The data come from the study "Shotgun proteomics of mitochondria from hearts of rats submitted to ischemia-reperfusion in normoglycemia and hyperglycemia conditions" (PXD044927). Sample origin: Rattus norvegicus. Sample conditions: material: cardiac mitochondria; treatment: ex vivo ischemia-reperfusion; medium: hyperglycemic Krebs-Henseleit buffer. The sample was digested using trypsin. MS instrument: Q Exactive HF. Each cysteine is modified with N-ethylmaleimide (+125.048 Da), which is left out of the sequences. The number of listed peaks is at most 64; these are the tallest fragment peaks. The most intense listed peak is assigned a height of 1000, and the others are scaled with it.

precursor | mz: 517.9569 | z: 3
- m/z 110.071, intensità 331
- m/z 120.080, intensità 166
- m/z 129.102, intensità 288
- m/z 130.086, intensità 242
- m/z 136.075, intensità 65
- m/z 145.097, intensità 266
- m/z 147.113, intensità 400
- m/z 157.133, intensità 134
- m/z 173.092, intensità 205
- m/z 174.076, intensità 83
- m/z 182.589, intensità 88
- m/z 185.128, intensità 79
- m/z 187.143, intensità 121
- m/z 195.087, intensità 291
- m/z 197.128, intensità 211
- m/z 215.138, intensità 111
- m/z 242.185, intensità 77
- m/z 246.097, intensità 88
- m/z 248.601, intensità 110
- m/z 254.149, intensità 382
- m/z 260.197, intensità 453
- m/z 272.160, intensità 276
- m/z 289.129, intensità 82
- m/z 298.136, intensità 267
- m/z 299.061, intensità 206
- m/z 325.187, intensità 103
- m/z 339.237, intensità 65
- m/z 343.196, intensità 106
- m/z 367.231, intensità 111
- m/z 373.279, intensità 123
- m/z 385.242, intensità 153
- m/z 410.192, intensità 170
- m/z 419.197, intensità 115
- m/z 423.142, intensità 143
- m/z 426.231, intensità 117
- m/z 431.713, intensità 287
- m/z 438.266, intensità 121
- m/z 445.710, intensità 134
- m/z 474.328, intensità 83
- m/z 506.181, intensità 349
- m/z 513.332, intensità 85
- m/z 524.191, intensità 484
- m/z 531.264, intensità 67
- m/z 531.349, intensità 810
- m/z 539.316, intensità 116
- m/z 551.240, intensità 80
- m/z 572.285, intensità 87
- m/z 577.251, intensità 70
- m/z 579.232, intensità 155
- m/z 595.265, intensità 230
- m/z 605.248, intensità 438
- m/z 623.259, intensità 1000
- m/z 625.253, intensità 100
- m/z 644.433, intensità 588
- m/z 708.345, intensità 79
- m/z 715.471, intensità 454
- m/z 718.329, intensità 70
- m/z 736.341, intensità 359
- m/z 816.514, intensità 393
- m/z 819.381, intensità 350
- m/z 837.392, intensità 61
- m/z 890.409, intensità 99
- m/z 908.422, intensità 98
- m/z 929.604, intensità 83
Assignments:
ion	m/z
y1	147.11
y2	260.20
y3	373.28
y3(2+)	187.14
y4	474.33
y5	531.35
y6	644.43
y7	715.47
y8	816.51
y9	929.60
b2	195.09
b3	423.14
b4	524.19
b5	623.26
b6	736.34
b7	837.39
b7(2+)	419.20
b8	908.42
y1-H2O	129.10
y1-NH3	130.09
y2-H2O	242.19
y5-H2O	513.33
b4-H2O	506.18
b5-H2O	605.25
b6-H2O	718.33
b7-H2O	819.38
b7-H2O(2+)	410.19
b8-H2O	890.41
b8-H2O(2+)	445.71
a5	595.27
a6	708.35
internal-TA-CO	145.10
internal-AL-CO	157.13
internal-TA	173.09
internal-AL	185.13
internal-LT-H2O	197.13
internal-LT	215.14
internal-LGT-H2O	254.15
internal-LGT	272.16
internal-TALG	343.20
internal-VLTA	385.24
H immonium	110.07
Best candidate: HGCTVLTALGTILK
Match probability: 99%
Chemical formula: C69H118N18O20S
Calculated mass: 1550.8490 Da
Matched intensity: 81%
Cleavages seen: 12 of 13
Taxon: Rattus norvegicus
Observed mass: 1550.849 Da